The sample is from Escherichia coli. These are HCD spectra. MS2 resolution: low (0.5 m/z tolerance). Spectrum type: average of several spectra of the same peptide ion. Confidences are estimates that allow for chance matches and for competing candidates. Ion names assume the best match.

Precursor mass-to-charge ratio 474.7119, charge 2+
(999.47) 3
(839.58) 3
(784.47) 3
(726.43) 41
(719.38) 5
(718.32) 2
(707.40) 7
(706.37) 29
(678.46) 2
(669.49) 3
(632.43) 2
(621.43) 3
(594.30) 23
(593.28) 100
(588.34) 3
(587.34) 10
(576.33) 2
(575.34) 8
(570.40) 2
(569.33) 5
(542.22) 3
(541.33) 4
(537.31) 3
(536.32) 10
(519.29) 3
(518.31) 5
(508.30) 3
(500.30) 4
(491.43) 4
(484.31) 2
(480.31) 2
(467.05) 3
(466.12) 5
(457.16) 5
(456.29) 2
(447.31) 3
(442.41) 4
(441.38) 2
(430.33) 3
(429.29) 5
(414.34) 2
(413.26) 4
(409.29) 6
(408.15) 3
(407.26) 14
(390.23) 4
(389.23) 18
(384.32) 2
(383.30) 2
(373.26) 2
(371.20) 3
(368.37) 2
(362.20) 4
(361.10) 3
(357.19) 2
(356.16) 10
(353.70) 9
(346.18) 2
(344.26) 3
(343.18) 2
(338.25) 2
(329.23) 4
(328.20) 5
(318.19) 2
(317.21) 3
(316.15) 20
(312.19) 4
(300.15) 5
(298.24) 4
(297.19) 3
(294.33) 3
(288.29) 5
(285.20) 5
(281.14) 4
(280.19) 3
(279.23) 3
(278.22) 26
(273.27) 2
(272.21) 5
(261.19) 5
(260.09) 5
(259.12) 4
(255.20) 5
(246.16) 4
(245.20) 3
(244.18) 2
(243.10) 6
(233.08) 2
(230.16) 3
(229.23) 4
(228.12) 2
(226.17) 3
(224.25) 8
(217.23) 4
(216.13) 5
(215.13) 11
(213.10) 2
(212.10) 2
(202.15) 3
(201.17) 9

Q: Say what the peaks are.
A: 215.13 [a2], 226.17 [b2-NH3], 243.10 [b2], 261.19 [y2-NH3], 278.22 [y2], 328.20 [a3], 338.25 [b3-H2O], 353.70 [y6++], 356.16 [b3], 357.19 [b3 13C], 389.23 [y3-H2O], 407.26 [y3], 408.15 [y3 13C], 413.26 [b4], 536.32 [y4], 537.31 [y4 13C], 575.34 [y5-H2O], 593.28 [y5], 594.30 [y5 13C], 706.37 [y6], 707.40 [y6 13C]

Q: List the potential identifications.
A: Q[-17.0265]MLGEEMK
Certainty: 0.99
Close rivals: n/a

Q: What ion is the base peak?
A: The signal at m/z 593.28 corresponds to y5, namely the last 5 residues (GEEMK), charge 1+.

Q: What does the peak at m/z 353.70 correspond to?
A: That peak, m/z 353.70, is y6++: the last 6 residues (LGEEMK), charge 2+.